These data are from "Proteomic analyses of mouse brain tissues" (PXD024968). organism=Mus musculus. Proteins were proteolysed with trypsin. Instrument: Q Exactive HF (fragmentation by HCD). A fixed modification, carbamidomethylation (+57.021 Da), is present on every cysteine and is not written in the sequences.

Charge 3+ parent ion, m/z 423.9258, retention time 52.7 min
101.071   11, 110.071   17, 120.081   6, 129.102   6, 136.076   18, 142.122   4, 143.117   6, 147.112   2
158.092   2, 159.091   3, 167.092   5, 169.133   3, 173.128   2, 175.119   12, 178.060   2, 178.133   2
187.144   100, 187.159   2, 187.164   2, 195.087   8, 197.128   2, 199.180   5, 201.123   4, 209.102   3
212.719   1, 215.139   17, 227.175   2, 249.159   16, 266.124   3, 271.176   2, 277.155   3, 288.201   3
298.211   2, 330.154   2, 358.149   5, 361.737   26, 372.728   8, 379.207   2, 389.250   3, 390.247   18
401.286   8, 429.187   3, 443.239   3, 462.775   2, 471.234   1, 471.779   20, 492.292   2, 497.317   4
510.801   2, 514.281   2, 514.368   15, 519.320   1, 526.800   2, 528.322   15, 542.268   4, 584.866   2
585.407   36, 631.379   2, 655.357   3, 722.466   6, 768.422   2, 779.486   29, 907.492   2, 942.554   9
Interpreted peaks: 175.12: y1 +R, 288.20: y2 +L, 401.29: y3 +L, 514.37: y4 +I, 585.41: y5 +A, 722.47: y6 +H, 361.74: y6²⁺, 779.49: y7 +G, 390.25: y7²⁺, 942.55: y8 +Y, 471.78: y8²⁺, 528.32: y9²⁺ +L, 584.87: y10²⁺ +L, 215.14: b2 +TL, 158.09: y1-NH3, 271.18: y2-NH3, 197.13: b2-H2O, 187.14: a2, 167.09: GH-CO internal, 195.09: GH internal, 199.18: LL-CO internal, 209.10: HA internal, 227.18: LL internal, 249.16: LY-CO internal, 266.12: GHA internal, 277.16: LY internal, 298.21: AIL internal, 358.15: YGH internal, 379.21: GHAI internal, 429.19: YGHA internal, 471.23: LYGH internal, 110.07: imm H, 136.08: imm Y
Possible peptides:
* TLLYGHAILLR [99%]
PTMs: none
Chemical formula: C60H100N16O14
Calculated mass: 1268.7605 Da
Explained intensity: 80%
Bond coverage: 10 of 10
Stretches of unproven order: none